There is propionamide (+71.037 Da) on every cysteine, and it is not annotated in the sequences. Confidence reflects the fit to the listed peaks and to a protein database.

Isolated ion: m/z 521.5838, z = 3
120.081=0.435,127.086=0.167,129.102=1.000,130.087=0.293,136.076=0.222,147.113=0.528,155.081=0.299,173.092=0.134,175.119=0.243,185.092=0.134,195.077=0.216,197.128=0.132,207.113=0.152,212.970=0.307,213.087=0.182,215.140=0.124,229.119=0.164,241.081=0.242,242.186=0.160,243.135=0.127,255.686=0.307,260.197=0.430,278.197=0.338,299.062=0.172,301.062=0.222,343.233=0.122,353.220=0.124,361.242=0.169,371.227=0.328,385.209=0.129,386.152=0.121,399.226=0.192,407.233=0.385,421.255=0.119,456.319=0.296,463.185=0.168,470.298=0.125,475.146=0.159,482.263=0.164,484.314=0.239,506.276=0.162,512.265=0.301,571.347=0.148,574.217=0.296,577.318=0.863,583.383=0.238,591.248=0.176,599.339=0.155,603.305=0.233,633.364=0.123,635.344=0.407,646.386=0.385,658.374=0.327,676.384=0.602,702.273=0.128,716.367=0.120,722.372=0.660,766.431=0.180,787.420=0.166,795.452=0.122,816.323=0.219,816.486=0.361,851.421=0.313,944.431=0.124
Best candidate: DPDM[Oxidation]VQNAVSETIK - near certain, 99%
Modified residues: oxidation on M4 | Monoisotopic mass: 1561.7294 Da | Explained intensity: 35% | Cleavages seen: 10 of 13 | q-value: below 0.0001 | Protein match: 2,4-dienoyl-CoA reductase [(3E)-enoyl-CoA-producing], mitochondrial (DECR1, A0A3Q1LNW7) | Protein positions: 114-127 | Organism: Bos taurus
Fragment ions: y1-H2O 129.102, y1-NH3 130.087, y1 147.113, a2 185.092, b2-H2O 195.077, b2 213.087, y2 260.197, y3-H2O 343.233, y3 361.242, b4 475.146, b5 574.217, y5 577.318, y6-H2O 658.374, y6 676.384, b6 702.273, b7 816.323
Probably co-isolated: LKEIVEESDIM[Oxidation]LK [z=3] - b2 242.186, b3 371.227, y3 407.233, b4 484.314, b5 583.383, y5 635.344, y6 722.372, y7 851.421

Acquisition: Species of origin: Bos taurus. Experimental condition: strain: German Holstein; material: kidney cortex and medulla; medium: total mixed ration, 15% crude protein. Protein cleavage by trypsin. What were the spectra measured on? Q Exactive HF.